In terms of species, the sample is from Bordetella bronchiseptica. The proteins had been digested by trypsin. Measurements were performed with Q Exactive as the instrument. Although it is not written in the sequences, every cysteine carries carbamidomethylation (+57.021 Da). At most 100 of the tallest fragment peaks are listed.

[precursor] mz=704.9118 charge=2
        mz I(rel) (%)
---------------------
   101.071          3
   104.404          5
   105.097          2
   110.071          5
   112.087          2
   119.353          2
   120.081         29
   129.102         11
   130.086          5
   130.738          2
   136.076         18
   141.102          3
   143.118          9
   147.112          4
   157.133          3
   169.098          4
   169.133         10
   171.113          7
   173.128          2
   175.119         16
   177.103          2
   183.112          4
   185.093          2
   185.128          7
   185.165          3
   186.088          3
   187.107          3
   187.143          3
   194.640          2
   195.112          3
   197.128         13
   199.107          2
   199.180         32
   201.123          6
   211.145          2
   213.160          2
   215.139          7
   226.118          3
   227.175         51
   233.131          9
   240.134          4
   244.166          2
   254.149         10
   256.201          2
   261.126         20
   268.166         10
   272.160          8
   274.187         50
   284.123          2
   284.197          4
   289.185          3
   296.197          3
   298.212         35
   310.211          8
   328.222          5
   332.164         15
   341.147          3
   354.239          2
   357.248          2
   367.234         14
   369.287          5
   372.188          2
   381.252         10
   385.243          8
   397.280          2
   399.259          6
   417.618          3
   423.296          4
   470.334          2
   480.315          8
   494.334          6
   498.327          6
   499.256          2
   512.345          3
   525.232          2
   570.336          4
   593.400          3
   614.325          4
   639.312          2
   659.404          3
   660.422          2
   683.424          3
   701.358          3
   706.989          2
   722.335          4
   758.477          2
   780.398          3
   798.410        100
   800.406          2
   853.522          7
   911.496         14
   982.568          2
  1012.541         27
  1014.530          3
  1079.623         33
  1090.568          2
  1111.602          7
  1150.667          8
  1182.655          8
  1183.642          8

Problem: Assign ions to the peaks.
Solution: 112.087 -> immonium R-NH3 | 141.102 -> internal PA-CO | 143.118 -> internal AV-CO | 157.133 -> internal LA-CO | 169.098 -> internal PA | 171.113 -> internal AV | 173.128 -> internal VT-CO | 175.119 -> y1 | 183.112 -> internal VT-H2O | 185.093 -> internal PS | 185.128 -> internal LA | 187.143 -> internal TL-CO | 197.128 -> internal TL-H2O | 199.180 -> a2 | 201.123 -> internal VT | 211.145 -> internal LP | 215.139 -> internal TL | 226.118 -> internal PAG | 227.175 -> b2 | 254.149 -> internal AVT-H2O | 272.160 -> internal AVT | 274.187 -> y2 | 284.197 -> internal LAV | 298.212 -> b3 | 341.147 -> internal PAGD | 369.287 -> a4 | 372.188 -> y3-NH3 | 385.243 -> internal LAVT | 397.280 -> b4 | 470.334 -> a5 | 480.315 -> b5-H2O | 498.327 -> b5 | 525.232 -> internal PSPAGD | 593.400 -> b6-H2O | 614.325 -> y6 | 701.358 -> y7 | 780.398 -> y8-H2O | 798.410 -> y8 | 911.496 -> y9 | 1012.541 -> y10 | 1111.602 -> y11 | 1182.655 -> y12

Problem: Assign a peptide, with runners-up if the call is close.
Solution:
- ILAVTLPSPAGDVR: very high
Likely also present: M[+15.9949]LAPEGLLLNAPR (2+), giving 261.126 -> b2 | 332.164 -> b3 | 570.336 -> y5 | 683.424 -> y6 | 853.522 -> y8 | 982.568 -> y9 | 1079.623 -> y10